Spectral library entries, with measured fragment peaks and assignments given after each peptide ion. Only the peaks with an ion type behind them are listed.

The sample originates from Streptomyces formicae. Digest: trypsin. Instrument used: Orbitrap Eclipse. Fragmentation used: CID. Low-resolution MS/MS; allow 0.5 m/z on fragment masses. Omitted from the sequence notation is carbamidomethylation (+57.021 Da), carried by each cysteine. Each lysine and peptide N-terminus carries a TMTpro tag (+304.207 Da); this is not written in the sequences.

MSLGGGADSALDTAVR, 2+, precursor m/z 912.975
• 993.52 <1000> (b8)
• 832.44 <962> (y8)
• 446.29 <879> (y4)
• 1379.72 <758> (b12)
• 436.27 <604> (b1)
• 636.40 <431> (b3)
• 1189.57 <428> (y13)
• 1389.75 <341> (y15)
• 878.49 <306> (b7)
• 523.26 <293> (b2)
• 1133.57 <293> (b10-H2O)
• 447.18 <251> (y4 M+1)
• 693.41 <234> (b4)
• 637.45 <231> (b3 M+1)
• 879.57 <185> (b7 M+1)
• 1132.51 <182> (y12)
• 1264.63 <145> (b11)
• 750.36 <140> (b5)
• 437.26 <138> (b1 M+1)
• 1302.59 <135> (y14)
• 618.41 <135> (b3-H2O)
• 1362.66 <124> (b12-NH3)
Assignment confidence: 0.99

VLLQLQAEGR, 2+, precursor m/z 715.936
• 1027.65 <1000> (y9)
• 707.07 <509> (p-H2O²⁺)
• 1199.78 <503> (b8)
• 404.26 <440> (b1)
• 758.54 <338> (b4)
• 914.51 <304> (y8)
• 630.48 <233> (b3)
• 517.34 <215> (b2)
• 1028.61 <207> (y9 M+1)
• 801.41 <187> (y7)
• 999.68 <187> (b6)
• 376.30 <180> (a1)
• 871.62 <172> (b5)
• 232.11 <156> (y2)
• 673.32 <103> (y6)
• 1070.72 <95> (b7)
Assignment confidence: 0.99